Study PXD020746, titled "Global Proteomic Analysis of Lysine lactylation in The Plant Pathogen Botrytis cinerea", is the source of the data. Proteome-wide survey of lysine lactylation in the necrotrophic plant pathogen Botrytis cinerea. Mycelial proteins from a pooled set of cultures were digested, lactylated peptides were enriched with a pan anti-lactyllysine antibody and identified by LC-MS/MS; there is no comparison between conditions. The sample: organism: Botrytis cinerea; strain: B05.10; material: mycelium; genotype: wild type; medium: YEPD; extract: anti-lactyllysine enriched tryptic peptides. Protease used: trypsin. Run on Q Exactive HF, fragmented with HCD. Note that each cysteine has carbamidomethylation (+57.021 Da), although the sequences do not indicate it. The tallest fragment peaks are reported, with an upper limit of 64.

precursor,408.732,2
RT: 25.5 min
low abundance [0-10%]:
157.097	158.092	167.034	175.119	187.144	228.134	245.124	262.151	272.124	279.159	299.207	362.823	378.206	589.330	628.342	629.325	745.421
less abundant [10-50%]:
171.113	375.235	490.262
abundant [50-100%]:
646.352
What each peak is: y1 (175.119), y2 (262.151), y3 (375.235), y4 (490.262), y5 (589.330), y6 (646.352), y7 (745.421), b2 (171.113), b3 (228.134), y1-NH3 (158.092), y2-NH3 (245.124), y6-H2O (628.342), y6-NH3 (629.325), VG internal (157.097), GVD internal (272.124)
Assignment: AVGVDLSR (prob. 99%)
Theoretical neutral mass: 815.4501 Da | Matched intensity: 94% | Cleavages seen: 7 of 7 | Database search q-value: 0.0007 | Measured neutral mass: 815.449 Da | Order not fixed by the main ion series: none